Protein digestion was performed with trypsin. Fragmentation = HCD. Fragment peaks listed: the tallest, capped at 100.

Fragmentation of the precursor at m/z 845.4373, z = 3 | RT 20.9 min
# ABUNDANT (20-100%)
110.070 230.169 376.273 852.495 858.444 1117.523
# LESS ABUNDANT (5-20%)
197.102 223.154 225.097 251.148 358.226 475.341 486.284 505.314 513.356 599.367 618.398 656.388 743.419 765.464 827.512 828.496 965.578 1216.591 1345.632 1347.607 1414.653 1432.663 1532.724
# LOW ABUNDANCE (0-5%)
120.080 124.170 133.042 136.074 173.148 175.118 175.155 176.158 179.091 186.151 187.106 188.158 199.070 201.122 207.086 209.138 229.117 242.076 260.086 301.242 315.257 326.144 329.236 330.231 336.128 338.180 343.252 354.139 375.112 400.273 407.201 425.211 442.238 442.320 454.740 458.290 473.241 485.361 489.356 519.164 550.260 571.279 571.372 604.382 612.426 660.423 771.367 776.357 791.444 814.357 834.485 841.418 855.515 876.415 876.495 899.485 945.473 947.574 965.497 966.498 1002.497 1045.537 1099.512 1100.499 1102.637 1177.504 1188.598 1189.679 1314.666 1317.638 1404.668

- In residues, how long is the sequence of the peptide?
  A total of 19 residues.

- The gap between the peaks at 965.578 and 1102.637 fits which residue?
  The residue matching the gap of 137.059 is histidine (H), residue mass 137.059.

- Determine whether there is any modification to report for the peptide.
  Yes, modified as follows: a TMT 6/10/11-plex tag on the N-terminus and a TMT 6/10/11-plex tag on K19.

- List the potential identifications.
  [TMT6plex]-QQLGSDSGDVESHLSFLEK[TMT6plex]
How sure: 0.99

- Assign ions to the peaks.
  376.273,y1+
505.314,y2+
618.398,y3+
765.464,y4+
852.495,y5+
965.578,y6+
1102.637,y7+
358.226,b1+
486.284,b2+
599.367,b3+
656.388,b4+
743.419,b5+
858.444,b6+
945.473,b7+
1002.497,b8+
1117.523,b9+
1216.591,b10+
1345.632,b11+
1432.663,b12+
834.485,y5-H2O+
947.574,y6-H2O+
841.418,b6-NH3+
1099.512,b9-H2O+
1100.499,b9-NH3+
1414.653,b12-H2O+
776.357,b13-H2O++
876.415,b15-H2O++
330.231,a1+
458.290,a2+
571.372,a3+
1188.598,a10+
1317.638,a11+
1404.668,a12+
197.102,internal-SH-CO
201.122,internal-LS
207.086,internal-SH-H2O
223.154,internal-HL-CO
225.097,internal-SH
229.117,internal-VE
242.076,internal-GSD-H2O
251.148,internal-HL
260.086,internal-GSD
336.128,internal-ESH-H2O
338.180,internal-SHL
354.139,internal-ESH
375.112,internal-DSGD
425.211,internal-SHLS
110.070,immonium H
120.080,immonium F
230.169,intact tag

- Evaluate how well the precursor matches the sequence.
  The m/z should be 845.4428 in theory, so the error is -6.5 ppm.

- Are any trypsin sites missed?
  Missed cleavages: none.